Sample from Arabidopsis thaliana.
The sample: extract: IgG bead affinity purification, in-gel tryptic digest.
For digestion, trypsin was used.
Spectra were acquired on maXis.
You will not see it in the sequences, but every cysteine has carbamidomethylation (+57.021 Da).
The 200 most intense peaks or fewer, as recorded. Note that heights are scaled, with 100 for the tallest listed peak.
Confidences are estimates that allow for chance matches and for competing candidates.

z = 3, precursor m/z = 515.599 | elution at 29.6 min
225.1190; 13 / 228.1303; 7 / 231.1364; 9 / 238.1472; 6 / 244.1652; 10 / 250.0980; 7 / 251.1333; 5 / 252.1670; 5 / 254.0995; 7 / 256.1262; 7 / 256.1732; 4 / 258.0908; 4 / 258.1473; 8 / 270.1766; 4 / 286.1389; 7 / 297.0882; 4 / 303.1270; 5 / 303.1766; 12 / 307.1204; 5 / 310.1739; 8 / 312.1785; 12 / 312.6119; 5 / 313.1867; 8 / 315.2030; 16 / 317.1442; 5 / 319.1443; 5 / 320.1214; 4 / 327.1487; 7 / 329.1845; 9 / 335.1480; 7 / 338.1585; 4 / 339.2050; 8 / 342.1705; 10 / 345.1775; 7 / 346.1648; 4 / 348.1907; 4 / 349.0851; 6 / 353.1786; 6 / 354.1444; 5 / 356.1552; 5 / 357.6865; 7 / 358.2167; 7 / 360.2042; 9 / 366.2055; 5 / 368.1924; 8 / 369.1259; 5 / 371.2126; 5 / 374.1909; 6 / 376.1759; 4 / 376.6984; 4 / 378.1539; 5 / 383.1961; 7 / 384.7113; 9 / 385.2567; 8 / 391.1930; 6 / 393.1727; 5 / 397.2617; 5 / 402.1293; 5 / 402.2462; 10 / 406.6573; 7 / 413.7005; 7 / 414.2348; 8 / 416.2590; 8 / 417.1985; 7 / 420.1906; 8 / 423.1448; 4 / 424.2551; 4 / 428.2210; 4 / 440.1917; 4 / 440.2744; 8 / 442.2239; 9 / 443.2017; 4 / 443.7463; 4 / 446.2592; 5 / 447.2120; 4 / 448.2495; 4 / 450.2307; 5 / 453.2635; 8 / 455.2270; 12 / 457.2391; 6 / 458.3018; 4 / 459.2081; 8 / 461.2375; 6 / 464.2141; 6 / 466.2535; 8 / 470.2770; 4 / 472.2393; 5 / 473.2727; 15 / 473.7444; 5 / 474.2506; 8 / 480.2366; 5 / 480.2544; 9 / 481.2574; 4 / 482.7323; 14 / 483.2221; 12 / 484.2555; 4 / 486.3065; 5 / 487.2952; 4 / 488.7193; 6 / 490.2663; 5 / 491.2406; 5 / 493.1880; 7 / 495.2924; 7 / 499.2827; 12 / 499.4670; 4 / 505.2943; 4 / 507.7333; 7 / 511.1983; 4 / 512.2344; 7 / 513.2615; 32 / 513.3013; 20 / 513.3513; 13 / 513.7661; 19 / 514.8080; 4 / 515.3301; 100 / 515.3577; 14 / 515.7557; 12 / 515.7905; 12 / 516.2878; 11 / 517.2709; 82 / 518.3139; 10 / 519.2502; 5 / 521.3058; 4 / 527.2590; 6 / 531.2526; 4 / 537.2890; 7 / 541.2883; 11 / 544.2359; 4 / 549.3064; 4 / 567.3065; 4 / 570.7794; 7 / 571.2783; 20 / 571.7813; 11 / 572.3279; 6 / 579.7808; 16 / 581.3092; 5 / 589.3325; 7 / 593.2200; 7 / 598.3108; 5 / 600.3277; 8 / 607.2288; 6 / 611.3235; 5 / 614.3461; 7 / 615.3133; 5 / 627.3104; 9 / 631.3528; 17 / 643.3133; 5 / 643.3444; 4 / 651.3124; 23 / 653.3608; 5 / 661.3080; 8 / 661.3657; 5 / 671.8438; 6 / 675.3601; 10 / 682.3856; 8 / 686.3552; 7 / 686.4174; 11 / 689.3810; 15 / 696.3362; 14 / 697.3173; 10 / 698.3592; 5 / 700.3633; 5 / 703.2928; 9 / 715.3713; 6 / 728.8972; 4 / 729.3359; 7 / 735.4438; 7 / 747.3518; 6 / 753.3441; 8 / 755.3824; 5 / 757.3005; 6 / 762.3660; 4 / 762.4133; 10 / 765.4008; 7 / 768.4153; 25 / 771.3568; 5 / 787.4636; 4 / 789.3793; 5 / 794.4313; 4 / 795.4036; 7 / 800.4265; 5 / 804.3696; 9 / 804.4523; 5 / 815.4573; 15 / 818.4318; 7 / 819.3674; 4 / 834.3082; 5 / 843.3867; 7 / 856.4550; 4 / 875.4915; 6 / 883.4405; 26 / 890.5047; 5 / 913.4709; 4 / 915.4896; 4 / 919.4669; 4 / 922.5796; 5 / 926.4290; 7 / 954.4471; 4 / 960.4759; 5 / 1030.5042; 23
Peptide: TTAIQFDHNTIAGR [0.99]
Calculated mass: 1543.7743 Da; Backbone bonds with an ion: 8 of 13; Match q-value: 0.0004; Measured neutral mass: 1543.775 Da; Peptide ends: one end was not made by the enzyme; Stretches of unproven order: A3-I4, N9-T10, A12-R14
What each peak is: 256.13 [b3-H2O] | 303.18 [y3] | 384.71 [y7++] | 416.26 [y4] | 442.22 [y8++] | 570.78 [y10-H2O++] | 571.28 [y10-NH3++] | 571.78 [y10-NH3++ M+1] | 579.78 [y10++] | 627.31 [y11-H2O++] | 631.35 [y6] | 671.84 [y12++] | 768.42 [y7] | 883.44 [y8] | 1030.50 [y9]